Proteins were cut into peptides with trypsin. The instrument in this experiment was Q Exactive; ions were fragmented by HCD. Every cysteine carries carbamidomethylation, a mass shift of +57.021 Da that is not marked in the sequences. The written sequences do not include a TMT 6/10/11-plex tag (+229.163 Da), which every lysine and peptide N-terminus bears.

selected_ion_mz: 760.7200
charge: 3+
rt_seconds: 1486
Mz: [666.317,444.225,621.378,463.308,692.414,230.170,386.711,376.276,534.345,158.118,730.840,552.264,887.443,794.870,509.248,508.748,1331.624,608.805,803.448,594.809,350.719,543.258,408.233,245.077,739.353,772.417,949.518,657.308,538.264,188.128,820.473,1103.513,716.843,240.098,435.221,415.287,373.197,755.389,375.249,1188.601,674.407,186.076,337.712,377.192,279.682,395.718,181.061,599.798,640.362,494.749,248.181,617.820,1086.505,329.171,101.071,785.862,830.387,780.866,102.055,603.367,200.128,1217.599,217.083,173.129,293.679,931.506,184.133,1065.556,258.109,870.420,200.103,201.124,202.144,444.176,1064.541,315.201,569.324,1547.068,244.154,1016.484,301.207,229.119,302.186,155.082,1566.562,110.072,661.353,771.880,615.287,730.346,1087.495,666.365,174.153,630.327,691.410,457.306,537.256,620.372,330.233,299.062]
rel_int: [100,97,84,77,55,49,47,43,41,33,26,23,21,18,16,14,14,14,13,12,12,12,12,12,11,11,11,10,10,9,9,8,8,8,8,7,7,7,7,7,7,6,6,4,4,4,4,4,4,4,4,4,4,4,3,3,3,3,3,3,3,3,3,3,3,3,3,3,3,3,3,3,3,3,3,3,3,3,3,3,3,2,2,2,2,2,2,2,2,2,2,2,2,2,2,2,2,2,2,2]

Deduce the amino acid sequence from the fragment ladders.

The precursor at m/z 760.7200, charge 3+, has a neutral mass of 2279.138 Da.

y series (read from the C-terminus; start 19.018, water plus a proton):
y1 376.276: +357.258 = K(+229.16)
y2 463.308: +87.032 = S
y3 534.345: +71.037 = A
y4 621.378: +87.033 = S
y5 692.414: +71.036 = A
y6 820.473: +128.059 = Q
y7 949.518: +129.045 = E
y8 1064.541: +115.023 = D
Last y ion to MH+: 1215.60 = a stretch that the mass alone does not identify

The b series goes from the N-terminus, and its starting value is a proton (1.007):
b1 301.207: +300.200 = A with the terminal +229.16
b2 457.306: +156.099 = R
b ion 772.417: +315.111 = tentatively E + W, order unknown
b ion 887.443: +115.026 = D
b ion 1016.484: +129.041 = E
b ion 1103.513: +87.029 = S
b ion 1331.624: +228.111 = tentatively D + L/I, or E + V, or M + P, order unknown

From b 1103.513, y 1064.541 and the neutral mass: 113.10 = L/I

These steps get as far as AR(315.111 Da)DESLDEQASASK, leaving the gaps open. Any L could be I.

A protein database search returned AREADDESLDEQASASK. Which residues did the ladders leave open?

EAD accounts for the 315.111 gap (calc. 315.107).
Peptide mass: 2279.128 Da (calculated).

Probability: 99%
Marked peaks: 101.071: imm(Q) | 102.055: imm(E) | 173.129: internal SL-CO | 200.103: internal QA | 201.124: internal SL | 217.083: internal ES | 229.119: internal LD | 230.170: cleaved tag | 240.098: internal EQ-H2O | 245.077: internal DE | 258.109: internal EQ | 293.679: b3^2 | 301.207: b1 | 302.186: y4-H2O^2 | 376.276: y1 | 386.711: b5^2 | 435.221: b6-H2O^2 | 444.176: internal DEQA | 444.225: b6^2 | 457.306: b2 | 463.308: y2 | 508.748: b7^2 | 509.248: b7^2 13C | 534.345: y3 | 543.258: b8-H2O^2 | 552.264: b8^2 | 569.324: b3-NH3 | 599.798: b9-H2O^2 | 603.367: y4-H2O | 608.805: b9^2 | 621.378: y4 | 640.362: b4-NH3 | 657.308: b10-H2O^2 | 666.317: b10^2 | 674.407: y5-H2O | 692.414: y5 | 730.840: b11^2 | 755.389: b5-NH3 | 772.417: b5 | 785.862: b12-H2O^2 | 794.870: b12^2 | 803.448: y6-NH3 | 820.473: y6 | 830.387: b13^2 | 870.420: b6-NH3 | 887.443: b6 | 931.506: y7-H2O | 949.518: y7 | 1016.484: b7 | 1064.541: y8 | 1103.513: b8 | 1331.624: b10